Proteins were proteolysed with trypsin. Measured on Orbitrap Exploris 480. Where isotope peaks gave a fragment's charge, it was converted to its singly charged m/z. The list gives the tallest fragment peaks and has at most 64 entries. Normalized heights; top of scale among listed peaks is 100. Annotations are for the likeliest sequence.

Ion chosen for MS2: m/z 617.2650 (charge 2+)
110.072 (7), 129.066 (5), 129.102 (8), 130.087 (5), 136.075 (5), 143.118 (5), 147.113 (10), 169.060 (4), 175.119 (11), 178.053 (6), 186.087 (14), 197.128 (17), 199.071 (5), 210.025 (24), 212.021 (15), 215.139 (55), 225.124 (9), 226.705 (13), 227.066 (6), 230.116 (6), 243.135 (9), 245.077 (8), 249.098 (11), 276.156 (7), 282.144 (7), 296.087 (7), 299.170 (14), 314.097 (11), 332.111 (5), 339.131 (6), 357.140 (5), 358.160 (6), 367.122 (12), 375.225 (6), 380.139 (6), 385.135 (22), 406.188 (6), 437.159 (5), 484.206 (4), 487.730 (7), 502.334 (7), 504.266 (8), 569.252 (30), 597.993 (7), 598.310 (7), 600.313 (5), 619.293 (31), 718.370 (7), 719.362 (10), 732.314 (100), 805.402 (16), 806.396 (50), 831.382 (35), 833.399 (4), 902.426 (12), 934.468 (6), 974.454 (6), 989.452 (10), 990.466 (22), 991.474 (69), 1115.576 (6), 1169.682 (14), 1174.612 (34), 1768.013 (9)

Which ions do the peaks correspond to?
- 175.119: y1 +R
- 406.188: y3 +C[Carbamidomethyl]A
- 569.252: y4 +Y
- 732.314: y5 +Y
- 831.382: y6 +V
- 902.426: y7 +A
- 989.452: y8 +S
- 245.077: b2 +ED
- 332.111: b3 +S
- 227.066: b2-H2O
- 314.097: b3-H2O
- 385.135: b4-H2O
- 484.206: b5-H2O
- 136.075: imm(Y)

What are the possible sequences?
EDSAVYYC[Carbamidomethyl]AR
Match confidence: 0.99
Not ruled out: none close